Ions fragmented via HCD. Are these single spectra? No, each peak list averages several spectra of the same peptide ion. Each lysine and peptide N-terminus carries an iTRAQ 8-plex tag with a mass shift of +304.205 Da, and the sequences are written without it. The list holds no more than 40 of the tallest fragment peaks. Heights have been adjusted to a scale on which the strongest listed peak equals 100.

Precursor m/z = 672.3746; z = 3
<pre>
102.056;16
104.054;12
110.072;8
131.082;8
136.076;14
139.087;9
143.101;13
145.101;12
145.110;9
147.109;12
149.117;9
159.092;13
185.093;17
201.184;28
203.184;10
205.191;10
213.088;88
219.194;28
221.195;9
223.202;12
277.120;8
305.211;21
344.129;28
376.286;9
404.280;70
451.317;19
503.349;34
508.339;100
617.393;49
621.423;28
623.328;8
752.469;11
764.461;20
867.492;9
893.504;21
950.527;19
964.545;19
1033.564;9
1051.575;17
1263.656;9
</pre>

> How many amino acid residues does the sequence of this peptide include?
Length: 13 residues.

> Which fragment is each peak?
y1 = 451.32 | y2 = 508.34 | y3 = 621.42 | y4 = 752.47 | y5 = 867.49 | y6 = 964.55 | b1 = 404.28 | b2 = 503.35 | b3 = 617.39 | b4 = 764.46 | b5 = 893.50 | b6 = 950.53 | b7 = 1051.58 | b9 = 1263.66 | b7-H2O = 1033.56 | a1 = 376.29 | internal PD-CO = 185.09 | internal PD = 213.09 | internal FE = 277.12 | internal PDM = 344.13 | imm E = 102.06 | imm M = 104.05 | tag ion = 305.21

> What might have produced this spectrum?
VVNFEGTPDMIGK (99%)

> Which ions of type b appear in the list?
b1, b2, b3, b4, b5, b6, b7 and b9.

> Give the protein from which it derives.
tRNA-2-methylthio-N(6)-dimethylallyladenosine synthase (miaB, P0AEI1), residues 409 to 421.

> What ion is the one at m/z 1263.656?
The ion b9 accounts for m/z 1263.656: the first 9 residues (VVNFEGTPD), charge 1+.

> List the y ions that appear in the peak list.
y1, y2, y3, y4, y5 and y6.